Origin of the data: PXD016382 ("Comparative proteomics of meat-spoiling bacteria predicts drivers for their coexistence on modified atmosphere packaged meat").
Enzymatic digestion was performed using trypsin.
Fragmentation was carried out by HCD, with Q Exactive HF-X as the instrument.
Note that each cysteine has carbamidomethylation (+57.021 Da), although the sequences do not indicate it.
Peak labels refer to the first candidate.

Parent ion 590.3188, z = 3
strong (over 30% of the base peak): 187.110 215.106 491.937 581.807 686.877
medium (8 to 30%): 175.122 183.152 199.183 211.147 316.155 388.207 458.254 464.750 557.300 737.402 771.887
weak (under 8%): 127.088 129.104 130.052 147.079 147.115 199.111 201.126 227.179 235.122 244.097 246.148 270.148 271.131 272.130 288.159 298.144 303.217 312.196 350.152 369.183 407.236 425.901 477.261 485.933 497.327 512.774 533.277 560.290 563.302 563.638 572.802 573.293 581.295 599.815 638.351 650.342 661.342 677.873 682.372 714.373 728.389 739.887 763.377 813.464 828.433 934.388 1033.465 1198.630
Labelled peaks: 175.12 (y1) | 303.22 (y2) | 1198.63 (y10) | 599.82 (y10++) | 650.34 (y11++) | 714.37 (y13++) | 771.89 (y14++) | 828.43 (y15++) | 227.18 (b2) | 682.37 (y13-CH4SO++) | 739.89 (y14-CH4SO++) | 763.38 (y14-NH3++) | 199.18 (a2)
Proposed peptides: {"IIDGATAQNAM[+15.9949]NHIKR": "90%"}
Modified residues: oxidation on M11 | Molecular formula: C73H125N25O24S | Theoretical neutral mass: 1767.9050 Da | Intensity explained: 11% | Bond coverage: 7 of 15 | Order taken from the database: G4-A5, A7-I14